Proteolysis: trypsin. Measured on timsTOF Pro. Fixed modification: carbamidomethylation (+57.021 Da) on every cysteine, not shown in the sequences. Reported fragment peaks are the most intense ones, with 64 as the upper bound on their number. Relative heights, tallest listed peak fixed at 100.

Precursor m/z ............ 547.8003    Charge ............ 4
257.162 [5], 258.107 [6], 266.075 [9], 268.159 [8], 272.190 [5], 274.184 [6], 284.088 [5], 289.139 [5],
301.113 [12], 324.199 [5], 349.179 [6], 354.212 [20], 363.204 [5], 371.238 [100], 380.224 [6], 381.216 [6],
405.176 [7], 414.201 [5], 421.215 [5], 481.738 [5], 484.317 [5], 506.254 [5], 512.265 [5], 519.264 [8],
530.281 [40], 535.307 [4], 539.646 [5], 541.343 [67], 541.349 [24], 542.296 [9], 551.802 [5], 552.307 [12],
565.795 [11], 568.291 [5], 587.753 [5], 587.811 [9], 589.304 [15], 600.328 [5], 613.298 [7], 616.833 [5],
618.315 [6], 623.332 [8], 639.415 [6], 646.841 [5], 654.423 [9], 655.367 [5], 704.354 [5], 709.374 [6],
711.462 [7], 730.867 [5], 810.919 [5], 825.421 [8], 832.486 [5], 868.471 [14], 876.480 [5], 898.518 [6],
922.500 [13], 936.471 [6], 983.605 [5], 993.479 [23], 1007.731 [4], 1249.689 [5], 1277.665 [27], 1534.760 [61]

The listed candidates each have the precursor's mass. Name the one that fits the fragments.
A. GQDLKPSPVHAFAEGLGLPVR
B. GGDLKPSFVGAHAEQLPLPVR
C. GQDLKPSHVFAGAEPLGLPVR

Chosen: A (GQDLKPSPVHAFAEGLGLPVR).

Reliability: near certain, 99%
What each peak is: 371.238 y3 | 1534.760 b15 | 530.281 b10^2 | 1277.665 b12 | 541.349 y5 | 354.212 y3-NH3 | 589.304 internal PSPVHA | 922.500 b9 | 301.113 b3 | 565.795 b11^2 | 542.296 b5 | 654.423 y6 | 623.332 internal PVHAFA | 711.462 y7 | 405.176 internal FAEG | 274.184 y2 | 258.107 internal AEG | 414.201 b4 | 484.317 y4 | 284.088 b3-NH3 | 512.265 b15^3 | 730.867 b14-NH3^2 | 1249.689 y12-NH3 | 257.162 y2-NH3 | 421.215 internal SPVH